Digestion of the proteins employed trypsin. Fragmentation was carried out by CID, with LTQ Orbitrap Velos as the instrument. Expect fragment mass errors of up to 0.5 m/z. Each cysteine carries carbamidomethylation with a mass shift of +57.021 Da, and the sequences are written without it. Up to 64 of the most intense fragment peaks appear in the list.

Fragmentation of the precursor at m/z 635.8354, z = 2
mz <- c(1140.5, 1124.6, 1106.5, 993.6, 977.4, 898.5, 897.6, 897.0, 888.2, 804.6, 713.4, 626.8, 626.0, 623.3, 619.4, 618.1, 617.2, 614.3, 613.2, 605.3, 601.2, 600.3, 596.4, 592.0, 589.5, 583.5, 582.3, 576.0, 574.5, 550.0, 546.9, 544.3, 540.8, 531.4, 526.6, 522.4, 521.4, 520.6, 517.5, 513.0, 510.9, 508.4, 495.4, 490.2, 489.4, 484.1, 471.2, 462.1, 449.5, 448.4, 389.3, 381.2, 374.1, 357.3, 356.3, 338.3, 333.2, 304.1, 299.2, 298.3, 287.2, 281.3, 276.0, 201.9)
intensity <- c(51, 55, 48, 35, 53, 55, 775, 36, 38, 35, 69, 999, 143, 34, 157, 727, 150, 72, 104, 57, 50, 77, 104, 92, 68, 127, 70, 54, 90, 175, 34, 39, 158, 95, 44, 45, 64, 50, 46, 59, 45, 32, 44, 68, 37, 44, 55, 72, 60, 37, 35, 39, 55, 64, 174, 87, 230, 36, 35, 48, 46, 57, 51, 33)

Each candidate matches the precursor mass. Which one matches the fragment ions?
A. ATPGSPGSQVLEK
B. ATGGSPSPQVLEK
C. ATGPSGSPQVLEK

B, i.e. ATGGSPSPQVLEK. Per candidate, the matched b and y ions number 7 for A, 13 for B and 9 for C.

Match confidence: 99%
Annotation: 626.8 [precursor-18^2+], 897.6 [y8], 550.0 [y11^2+], 356.3 [b5-18], 540.8 [y11-18^2+], 713.4 [y6], 898.5 [y8 M+1], 1124.6 [b12], 374.1 [b5], 977.4 [b11-18], 1106.5 [b12-18], 287.2 [b4], 389.3 [y3]